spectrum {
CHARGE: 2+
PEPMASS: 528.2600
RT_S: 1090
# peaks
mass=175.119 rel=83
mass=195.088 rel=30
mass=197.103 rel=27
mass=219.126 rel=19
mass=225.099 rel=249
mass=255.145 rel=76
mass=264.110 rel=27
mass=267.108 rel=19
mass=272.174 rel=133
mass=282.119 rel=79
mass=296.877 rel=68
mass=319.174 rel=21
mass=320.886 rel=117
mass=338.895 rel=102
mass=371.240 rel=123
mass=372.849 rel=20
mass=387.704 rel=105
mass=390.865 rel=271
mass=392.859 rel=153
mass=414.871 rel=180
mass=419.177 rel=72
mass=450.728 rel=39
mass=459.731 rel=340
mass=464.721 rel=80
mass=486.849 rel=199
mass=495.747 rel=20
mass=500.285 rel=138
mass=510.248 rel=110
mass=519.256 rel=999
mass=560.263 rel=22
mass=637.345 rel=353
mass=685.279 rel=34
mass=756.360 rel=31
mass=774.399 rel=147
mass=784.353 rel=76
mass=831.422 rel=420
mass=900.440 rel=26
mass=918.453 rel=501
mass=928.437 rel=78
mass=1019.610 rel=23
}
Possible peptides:
1. HSGHHEVPR (prob. 0.99)
Chemical formula: C44H66N18O13 | Theoretical neutral mass: 1054.5057 Da | Precursor mass error: -0.2 ppm | Backbone bonds with an ion: 8 of 8 | From protein: Cyclin-like protein (C24_LOCUS13223, A0A5S9XDR7) | Location: 82-90 | Precursor neutral mass: 1054.505 Da | Order not shown by the fragments: none
Identified fragments: y1 (175.12); int. GH (195.09); a2 (197.10); b2 (225.10); y2-17 (255.15); b3-18 (264.11); int. HE (267.11); y2 (272.17); b3 (282.12); y5^2+ (319.17); y3 (371.24); y6^2+ (387.70); b4 (419.18); y8-18^2+ (450.73); y8^2+ (459.73); y4 (500.29); prec-18^2+ (519.26); y5 (637.35); b6 (685.28); y6 (774.40); b7 (784.35); y7 (831.42); y8-18 (900.44); y8 (918.45)

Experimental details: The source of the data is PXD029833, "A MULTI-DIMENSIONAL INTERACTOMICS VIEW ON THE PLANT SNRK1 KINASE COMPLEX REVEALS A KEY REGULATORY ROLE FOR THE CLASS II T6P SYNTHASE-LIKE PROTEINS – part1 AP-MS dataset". In terms of species, the sample is from Arabidopsis thaliana. The protease here was trypsin.